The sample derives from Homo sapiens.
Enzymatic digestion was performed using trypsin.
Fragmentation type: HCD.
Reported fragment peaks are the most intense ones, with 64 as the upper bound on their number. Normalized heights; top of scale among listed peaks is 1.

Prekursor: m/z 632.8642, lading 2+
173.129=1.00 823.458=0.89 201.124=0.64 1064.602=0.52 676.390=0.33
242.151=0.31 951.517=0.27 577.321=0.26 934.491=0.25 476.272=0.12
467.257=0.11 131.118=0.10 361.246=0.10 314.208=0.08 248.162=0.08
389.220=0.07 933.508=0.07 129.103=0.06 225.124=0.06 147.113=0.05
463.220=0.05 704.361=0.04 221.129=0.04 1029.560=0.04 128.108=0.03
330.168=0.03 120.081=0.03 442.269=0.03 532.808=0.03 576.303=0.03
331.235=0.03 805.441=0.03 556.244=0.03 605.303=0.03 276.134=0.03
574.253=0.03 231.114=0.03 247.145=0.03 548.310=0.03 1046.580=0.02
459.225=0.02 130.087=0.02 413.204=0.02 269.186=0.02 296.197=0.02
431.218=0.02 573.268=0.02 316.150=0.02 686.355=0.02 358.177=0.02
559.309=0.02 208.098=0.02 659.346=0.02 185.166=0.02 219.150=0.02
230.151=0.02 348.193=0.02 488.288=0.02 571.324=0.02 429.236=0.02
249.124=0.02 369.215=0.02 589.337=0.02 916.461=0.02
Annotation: 147.11: y_1 +K | 248.16: y_2 +T | 361.25: y_3 +L | 476.27: y_4 +N[+0.9840] | 577.32: y_5 +T | 676.39: y_6 +V | 823.46: y_7 +F | 951.52: y_8 +Q | 1064.60: y_9 +L | 532.81: y_9²⁺ | 201.12: b_2 +TV | 314.21: b_3 +L | 442.27: b_4 +Q | 589.34: b_5 +F | 129.10: y_1-H2O | 130.09: y_1-NH3 | 230.15: y_2-H2O | 559.31: y_5-H2O | 805.44: y_7-H2O | 933.51: y_8-H2O | 934.49: y_8-NH3 | 467.26: y_8-H2O²⁺ | 296.20: b_3-H2O | 571.32: b_5-H2O | 173.13: a_2 | 219.15: internal-FV-CO | 242.15: internal-LQ | 247.15: internal-FV | 276.13: internal-QF | 316.15: internal-VTN[+0.9840] | 330.17: internal-TN[+0.9840]L | 348.19: internal-FVT | 389.22: internal-LQF | 429.24: internal-VTN[+0.9840]L | 431.22: internal-TN[+0.9840]LT | 463.22: internal-FVTN[+0.9840] | 488.29: internal-VLQF | 120.08: Imm-F
Best candidate: TVLQFVTN[+0.9840]LTK [99%]
Chemical formula: C58H97N13O18
Calculated monoisotopic mass: 1263.7075 Da
Error: +5.1 ppm
Matched intensity: 88%
Backbone bonds with an ion: 9 of 10
Protein match: Vitrin (VIT, Q6UXI7)
Taxon: Homo sapiens
Observed mass: 1263.714 Da